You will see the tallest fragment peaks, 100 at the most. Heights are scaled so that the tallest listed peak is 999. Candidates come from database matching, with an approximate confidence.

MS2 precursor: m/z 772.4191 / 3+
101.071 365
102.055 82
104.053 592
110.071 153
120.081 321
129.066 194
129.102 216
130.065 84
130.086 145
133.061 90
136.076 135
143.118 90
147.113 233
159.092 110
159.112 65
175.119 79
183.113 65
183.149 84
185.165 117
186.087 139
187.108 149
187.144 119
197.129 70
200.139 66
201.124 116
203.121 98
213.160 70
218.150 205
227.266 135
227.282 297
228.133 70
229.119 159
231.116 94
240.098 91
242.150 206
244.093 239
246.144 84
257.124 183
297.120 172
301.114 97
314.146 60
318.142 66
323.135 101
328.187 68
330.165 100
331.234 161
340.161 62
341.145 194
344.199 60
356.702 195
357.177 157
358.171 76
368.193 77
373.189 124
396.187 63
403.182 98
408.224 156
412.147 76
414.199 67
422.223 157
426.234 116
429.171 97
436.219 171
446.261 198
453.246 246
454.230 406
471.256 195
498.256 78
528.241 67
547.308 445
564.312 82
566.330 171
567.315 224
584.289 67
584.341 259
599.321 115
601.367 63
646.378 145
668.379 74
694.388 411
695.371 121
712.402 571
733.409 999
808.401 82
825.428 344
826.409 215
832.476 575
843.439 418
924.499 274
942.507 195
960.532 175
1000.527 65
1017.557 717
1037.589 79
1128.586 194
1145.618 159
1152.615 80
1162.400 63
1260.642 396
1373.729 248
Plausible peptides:
  QQTILQMVIDQGQVSVTDLAK (prob. 99%)
PTMs: none
Elemental formula: C99H171N27O34S
Theoretical neutral mass: 2314.2202 Da
Mass error: +6.6 ppm
Explained intensity: 77%
Cleavages seen: 19 of 20
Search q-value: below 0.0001
Neutral mass: 2314.235 Da
Marked peaks:
101.071 → a1
104.053 → imm. M
129.102 → y1-H2O
130.086 → y1-NH3
147.113 → y1
159.112 → internal VS-CO
185.165 → internal VI-CO
186.087 → internal QG
187.108 → internal VS
200.139 → y2-H2O
201.124 → y2-NH3
203.121 → internal MV-CO
213.160 → internal VI
218.150 → y2
228.133 → internal QV
229.119 → internal ID
231.116 → internal MV
240.098 → b2-NH3
242.150 → internal LQ
244.093 → internal DQ
257.124 → b2
301.114 → internal DQG
314.146 → internal QGQ
328.187 → internal VID
330.165 → internal TDL
331.234 → y3
340.161 → b3-H2O
341.145 → b3-NH3
344.199 → internal MVI
357.177 → internal IDQ
358.171 → b3
373.189 → internal LQM
403.182 → internal SVTD
414.199 → internal IDQG
429.171 → internal DQGQ
446.261 → y4
453.246 → b4-H2O
454.230 → b4-NH3
471.256 → b4
547.308 → y5
564.312 → y11-H2O^2+
566.330 → b5-H2O
567.315 → b5-NH3
584.341 → b5
646.378 → y6
694.388 → b6-H2O
695.371 → b6-NH3
712.402 → b6
733.409 → y7
825.428 → b7-H2O
826.409 → b7-NH3
832.476 → y8
843.439 → b7
924.499 → b8-H2O
942.507 → b8
960.532 → y9
1000.527 → y10-NH3
1017.557 → y10
1037.589 → b9-H2O
1128.586 → y11-NH3
1145.618 → y11
1152.615 → b10-H2O
1260.642 → y12
1373.729 → y13

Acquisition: Protein cleavage by trypsin. Ions fragmented via HCD.